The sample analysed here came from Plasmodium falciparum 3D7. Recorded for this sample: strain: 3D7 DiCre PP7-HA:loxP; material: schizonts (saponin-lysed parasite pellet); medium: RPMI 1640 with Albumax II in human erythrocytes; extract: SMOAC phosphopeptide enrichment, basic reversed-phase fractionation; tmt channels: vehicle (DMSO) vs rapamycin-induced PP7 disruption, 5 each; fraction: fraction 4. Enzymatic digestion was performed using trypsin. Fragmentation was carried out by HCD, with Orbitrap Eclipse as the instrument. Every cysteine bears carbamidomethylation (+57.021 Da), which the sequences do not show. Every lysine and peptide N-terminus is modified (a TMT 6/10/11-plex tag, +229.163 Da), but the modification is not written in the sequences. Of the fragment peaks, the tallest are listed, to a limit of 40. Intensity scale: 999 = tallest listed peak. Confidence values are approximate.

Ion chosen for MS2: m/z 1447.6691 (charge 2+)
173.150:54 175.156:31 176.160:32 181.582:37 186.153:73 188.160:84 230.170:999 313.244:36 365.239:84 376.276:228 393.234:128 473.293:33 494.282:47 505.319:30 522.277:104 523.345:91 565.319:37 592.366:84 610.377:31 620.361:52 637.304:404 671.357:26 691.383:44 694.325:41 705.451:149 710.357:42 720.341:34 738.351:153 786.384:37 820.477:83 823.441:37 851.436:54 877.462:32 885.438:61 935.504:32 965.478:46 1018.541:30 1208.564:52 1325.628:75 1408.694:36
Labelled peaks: 230.170 = intact tag, 637.304 = b3, 376.276 = y1, 738.351 = b4, 705.451 = y4-98, 393.234 = b1, 522.277 = b2, 523.345 = y2, 365.239 = a1, 592.366 = y3-98, 820.477 = y5-98, 851.436 = b5, 1208.564 = b8, 494.282 = a2, 965.478 = b6, 710.357 = a4, 823.441 = a5, 720.341 = b4-18, 473.293 = int(DK), 935.504 = y6-98
Proposed peptides:
- YEDTINQDKDT[+79.9663]DDIS[+79.9663]FK, high, 99%
Monoisotopic mass: 2893.3280 Da
Cleavages seen: 9 of 16
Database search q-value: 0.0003
Source protein: Protein CINCH (PF3D7_0407800, Q9U0K8)
Location: 1659-1675
Protein's organism: Plasmodium falciparum
Observed mass: 2893.324 Da
Residues the ladder does not order: Q7-D8, K9-S15